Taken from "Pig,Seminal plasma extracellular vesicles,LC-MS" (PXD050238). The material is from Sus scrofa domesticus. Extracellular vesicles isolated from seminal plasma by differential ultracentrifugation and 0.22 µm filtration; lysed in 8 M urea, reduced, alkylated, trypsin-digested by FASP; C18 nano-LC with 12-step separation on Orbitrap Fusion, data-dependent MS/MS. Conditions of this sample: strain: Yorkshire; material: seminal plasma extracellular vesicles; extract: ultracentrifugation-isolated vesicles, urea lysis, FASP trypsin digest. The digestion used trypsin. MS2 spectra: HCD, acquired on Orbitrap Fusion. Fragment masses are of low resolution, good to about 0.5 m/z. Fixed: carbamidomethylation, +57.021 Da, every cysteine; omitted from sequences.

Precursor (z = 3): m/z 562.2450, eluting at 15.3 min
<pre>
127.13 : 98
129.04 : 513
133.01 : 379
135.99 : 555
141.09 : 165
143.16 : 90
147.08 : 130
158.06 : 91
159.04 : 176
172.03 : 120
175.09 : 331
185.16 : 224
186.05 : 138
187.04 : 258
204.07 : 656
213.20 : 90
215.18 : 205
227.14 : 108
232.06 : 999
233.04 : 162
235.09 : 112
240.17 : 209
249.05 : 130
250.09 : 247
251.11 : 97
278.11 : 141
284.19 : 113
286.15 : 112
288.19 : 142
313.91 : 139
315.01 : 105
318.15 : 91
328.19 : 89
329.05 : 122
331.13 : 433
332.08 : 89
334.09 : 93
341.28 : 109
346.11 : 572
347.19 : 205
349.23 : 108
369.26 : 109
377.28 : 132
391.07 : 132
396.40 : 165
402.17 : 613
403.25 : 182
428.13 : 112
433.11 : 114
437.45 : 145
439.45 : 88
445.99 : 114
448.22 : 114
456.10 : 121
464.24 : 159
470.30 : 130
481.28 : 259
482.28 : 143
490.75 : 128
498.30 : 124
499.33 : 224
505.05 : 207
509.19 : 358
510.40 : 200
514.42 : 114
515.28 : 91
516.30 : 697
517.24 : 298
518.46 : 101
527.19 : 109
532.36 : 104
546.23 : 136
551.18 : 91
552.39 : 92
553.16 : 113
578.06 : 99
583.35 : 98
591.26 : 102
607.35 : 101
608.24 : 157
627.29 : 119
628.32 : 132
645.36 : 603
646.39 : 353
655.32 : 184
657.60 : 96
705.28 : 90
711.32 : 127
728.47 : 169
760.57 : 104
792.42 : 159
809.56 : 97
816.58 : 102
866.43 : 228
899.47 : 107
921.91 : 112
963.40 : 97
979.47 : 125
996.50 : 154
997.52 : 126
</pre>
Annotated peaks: y1 at 175.09, y3 at 331.13, y4 at 402.17, y5 at 516.30, y6 at 645.36, y7 at 792.42, y9 at 963.40, b3 at 346.11, b4 at 509.19, b5 at 608.24, y1-NH3 at 158.06, y5-H2O at 498.30, y6-H2O at 627.29, y6-NH3 at 628.32, b3-NH3 at 329.05, b5-NH3 at 591.26, b6-NH3 at 705.28, a1 at 133.01, a2 at 204.07, a3 at 318.15, b2 or y2 at 232.06, imm Y at 135.99, y4 M+1 at 403.25, y5 M+1 at 517.24
Suggested sequence: CANYVNGNM(ox)ENAVGR (prob. 99%)
Elemental formula: C66H105N23O25S2
Theoretical neutral mass: 1683.7093 Da
Bond coverage: 10 of 14
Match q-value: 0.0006
Measured neutral mass: 1683.713 Da
Order not shown by the fragments: C1-N3, G7-N8, V13-G14